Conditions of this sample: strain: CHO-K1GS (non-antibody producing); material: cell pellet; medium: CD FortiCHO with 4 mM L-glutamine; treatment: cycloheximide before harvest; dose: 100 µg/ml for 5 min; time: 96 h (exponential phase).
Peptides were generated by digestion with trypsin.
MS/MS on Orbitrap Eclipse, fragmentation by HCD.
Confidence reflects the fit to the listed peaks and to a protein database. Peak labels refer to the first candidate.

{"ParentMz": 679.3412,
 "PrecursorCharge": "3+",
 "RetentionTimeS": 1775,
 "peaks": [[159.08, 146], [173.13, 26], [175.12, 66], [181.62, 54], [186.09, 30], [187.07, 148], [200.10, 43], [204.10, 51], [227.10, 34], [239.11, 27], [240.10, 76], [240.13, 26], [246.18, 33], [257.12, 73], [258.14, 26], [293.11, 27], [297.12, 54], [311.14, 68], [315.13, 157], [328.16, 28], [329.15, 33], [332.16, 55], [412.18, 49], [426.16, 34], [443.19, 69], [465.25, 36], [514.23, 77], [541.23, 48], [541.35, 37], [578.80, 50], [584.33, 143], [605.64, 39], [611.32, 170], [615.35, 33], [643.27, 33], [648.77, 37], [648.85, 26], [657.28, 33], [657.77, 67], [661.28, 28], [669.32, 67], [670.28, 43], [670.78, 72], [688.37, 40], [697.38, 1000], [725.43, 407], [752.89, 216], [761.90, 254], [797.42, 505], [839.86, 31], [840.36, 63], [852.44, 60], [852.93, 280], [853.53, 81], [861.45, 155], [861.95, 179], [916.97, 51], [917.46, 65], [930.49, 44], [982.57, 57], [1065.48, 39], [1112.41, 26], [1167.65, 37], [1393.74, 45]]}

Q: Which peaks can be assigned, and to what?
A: y1 (175.12), y5 (541.35), y7 (725.43), y8 (853.53), y9 (982.57), y11 (1167.65), y11^2 (584.33), y12^2 (648.85), y13 (1393.74), y13^2 (697.38), y14^2 (761.90), y15^2 (797.42), y16^2 (861.45), b2 (187.07), b3 (315.13), b4 (443.19), b5 (514.23), b6 (643.27), y13-H2O^2 (688.37), y14-H2O^2 (752.89), y16-H2O^2 (852.44), y16-NH3^2 (852.93), y17-NH3^2 (916.97), b3-H2O (297.12), b4-NH3 (426.16), a2 (159.08), internal GQ (186.09), internal AQ (200.10), internal EP (227.10), internal EK-H2O (240.13), internal QQ (257.12), internal EK (258.14), internal QAE-H2O (311.14), internal AQQ (328.16), internal QAE (329.15), internal PEGQ (412.18), internal PEGQE (541.23), internal PEGQEK (669.32), y16^2 iso1 (861.95), y17-NH3^2 iso1 (917.46)

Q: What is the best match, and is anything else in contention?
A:
1. DAQQAEPEGQEKPSPAVVR [99%]

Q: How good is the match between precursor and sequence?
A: m/z (calc) = 679.3396; error = +2.3 ppm.